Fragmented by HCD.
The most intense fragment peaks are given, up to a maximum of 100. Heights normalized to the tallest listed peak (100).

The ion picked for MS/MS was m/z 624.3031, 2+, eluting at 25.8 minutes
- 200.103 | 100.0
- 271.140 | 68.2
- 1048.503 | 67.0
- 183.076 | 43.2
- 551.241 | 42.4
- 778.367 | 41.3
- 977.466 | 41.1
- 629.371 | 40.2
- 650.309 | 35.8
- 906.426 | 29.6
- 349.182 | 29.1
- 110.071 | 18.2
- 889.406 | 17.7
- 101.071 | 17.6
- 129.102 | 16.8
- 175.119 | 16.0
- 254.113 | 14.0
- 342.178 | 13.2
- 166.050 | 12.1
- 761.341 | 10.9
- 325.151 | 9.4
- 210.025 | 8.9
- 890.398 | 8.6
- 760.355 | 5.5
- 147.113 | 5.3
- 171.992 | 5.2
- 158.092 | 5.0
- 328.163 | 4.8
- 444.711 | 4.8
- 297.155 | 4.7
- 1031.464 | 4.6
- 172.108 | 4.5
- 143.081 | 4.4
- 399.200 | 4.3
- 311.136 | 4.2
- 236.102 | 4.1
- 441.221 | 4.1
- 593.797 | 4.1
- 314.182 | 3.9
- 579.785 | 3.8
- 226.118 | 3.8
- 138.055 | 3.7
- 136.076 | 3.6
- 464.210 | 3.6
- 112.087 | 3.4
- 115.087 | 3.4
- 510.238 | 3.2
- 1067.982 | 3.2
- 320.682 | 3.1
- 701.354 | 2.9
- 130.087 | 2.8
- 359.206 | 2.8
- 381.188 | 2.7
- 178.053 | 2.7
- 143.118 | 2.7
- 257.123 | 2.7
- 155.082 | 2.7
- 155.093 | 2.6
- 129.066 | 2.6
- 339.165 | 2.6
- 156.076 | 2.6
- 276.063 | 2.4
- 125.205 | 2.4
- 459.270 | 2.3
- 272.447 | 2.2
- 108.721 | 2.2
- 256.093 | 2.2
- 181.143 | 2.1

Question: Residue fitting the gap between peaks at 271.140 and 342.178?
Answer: Taking the difference yields 71.038, in agreement with alanine (A), residue mass 71.037.

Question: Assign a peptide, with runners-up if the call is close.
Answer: AQAAQQVSDSSR 99%

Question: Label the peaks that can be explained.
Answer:
  101.071 imm. Q
  112.087 imm. R-NH3
  115.087 internal AA-CO
  143.081 internal AA
  158.092 y1-NH3
  172.108 a2
  175.119 y1
  183.076 b2-NH3
  200.103 b2
  254.113 b3-NH3
  257.123 internal QQ
  271.140 b3
  314.182 a4
  325.151 b4-NH3
  328.163 internal AQQ
  342.178 b4
  349.182 y3
  399.200 internal QAAQ
  444.711 y8-H2O^2
  464.210 y4
  551.241 y5
  650.309 y6
  760.355 y7-H2O
  761.341 y7-NH3
  778.367 y7
  889.406 y8-NH3
  906.426 y8
  977.466 y9
  1031.464 y10-NH3
  1048.503 y10

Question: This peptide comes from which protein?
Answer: Laminin subunit beta-3 (LAMB3, Q13751), residues 726 to 737.

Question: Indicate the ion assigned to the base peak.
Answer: The peak at m/z 200.103 is b2: the first 2 residues (AQ), charge 1+.